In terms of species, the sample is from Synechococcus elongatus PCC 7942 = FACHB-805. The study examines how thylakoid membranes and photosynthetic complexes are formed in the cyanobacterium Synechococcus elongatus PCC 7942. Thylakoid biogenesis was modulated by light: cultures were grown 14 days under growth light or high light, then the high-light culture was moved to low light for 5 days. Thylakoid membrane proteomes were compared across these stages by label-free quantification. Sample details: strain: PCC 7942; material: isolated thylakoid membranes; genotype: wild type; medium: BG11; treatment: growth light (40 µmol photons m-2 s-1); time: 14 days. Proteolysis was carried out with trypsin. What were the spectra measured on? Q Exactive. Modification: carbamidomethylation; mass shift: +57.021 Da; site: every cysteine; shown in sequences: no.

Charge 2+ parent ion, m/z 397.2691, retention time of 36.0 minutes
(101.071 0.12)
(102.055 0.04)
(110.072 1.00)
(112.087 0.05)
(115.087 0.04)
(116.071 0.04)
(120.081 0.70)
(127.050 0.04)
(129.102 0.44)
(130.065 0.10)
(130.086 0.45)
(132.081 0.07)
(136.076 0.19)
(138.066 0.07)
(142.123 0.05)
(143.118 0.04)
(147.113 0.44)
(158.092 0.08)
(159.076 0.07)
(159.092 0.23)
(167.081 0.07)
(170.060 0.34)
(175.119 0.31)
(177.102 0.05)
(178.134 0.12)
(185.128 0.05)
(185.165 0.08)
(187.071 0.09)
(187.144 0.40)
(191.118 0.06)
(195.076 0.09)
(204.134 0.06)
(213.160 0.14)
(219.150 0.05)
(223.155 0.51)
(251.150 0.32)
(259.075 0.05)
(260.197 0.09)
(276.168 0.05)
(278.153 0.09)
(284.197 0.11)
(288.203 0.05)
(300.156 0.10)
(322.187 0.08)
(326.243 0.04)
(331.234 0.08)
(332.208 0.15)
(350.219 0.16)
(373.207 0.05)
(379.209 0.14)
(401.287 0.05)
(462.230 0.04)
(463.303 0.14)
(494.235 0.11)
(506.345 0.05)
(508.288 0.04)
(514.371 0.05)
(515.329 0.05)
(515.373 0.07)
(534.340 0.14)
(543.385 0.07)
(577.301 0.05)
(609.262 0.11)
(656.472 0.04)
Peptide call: HIVLALK
How sure: confident
Chemical formula: C38H68N10O8 | Calculated mass: 792.5222 Da | Precursor error: +1.9 ppm | Explained intensity: 46% | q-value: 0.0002 | Order taken from the database: none
Annotated peaks:
(101.071 0.12) unassigned
(102.055 0.04) unassigned
(110.072 1.00) imm(H)
(112.087 0.05) unassigned
(115.087 0.04) unassigned
(116.071 0.04) unassigned
(120.081 0.70) unassigned
(127.050 0.04) unassigned
(129.102 0.44) y1-H2O
(130.065 0.10) unassigned
(130.086 0.45) y1-NH3
(132.081 0.07) unassigned
(136.076 0.19) unassigned
(138.066 0.07) unassigned
(142.123 0.05) unassigned
(143.118 0.04) unassigned
(147.113 0.44) y1
(158.092 0.08) unassigned
(159.076 0.07) unassigned
(159.092 0.23) unassigned
(167.081 0.07) unassigned
(170.060 0.34) unassigned
(175.119 0.31) unassigned
(177.102 0.05) unassigned
(178.134 0.12) unassigned
(185.128 0.05) unassigned
(185.165 0.08) unassigned
(187.071 0.09) unassigned
(187.144 0.40) unassigned
(191.118 0.06) unassigned
(195.076 0.09) unassigned
(204.134 0.06) unassigned
(213.160 0.14) unassigned
(219.150 0.05) unassigned
(223.155 0.51) a2
(251.150 0.32) b2
(259.075 0.05) unassigned
(260.197 0.09) y2
(276.168 0.05) unassigned
(278.153 0.09) unassigned
(284.197 0.11) int. VLA
(288.203 0.05) unassigned
(300.156 0.10) unassigned
(322.187 0.08) unassigned
(326.243 0.04) int. IVL
(331.234 0.08) y3
(332.208 0.15) b3-H2O
(350.219 0.16) b3
(373.207 0.05) unassigned
(379.209 0.14) unassigned
(401.287 0.05) unassigned
(462.230 0.04) unassigned
(463.303 0.14) b4
(494.235 0.11) unassigned
(506.345 0.05) a5
(508.288 0.04) unassigned
(514.371 0.05) unassigned
(515.329 0.05) unassigned
(515.373 0.07) unassigned
(534.340 0.14) b5
(543.385 0.07) y5
(577.301 0.05) unassigned
(609.262 0.11) unassigned
(656.472 0.04) y6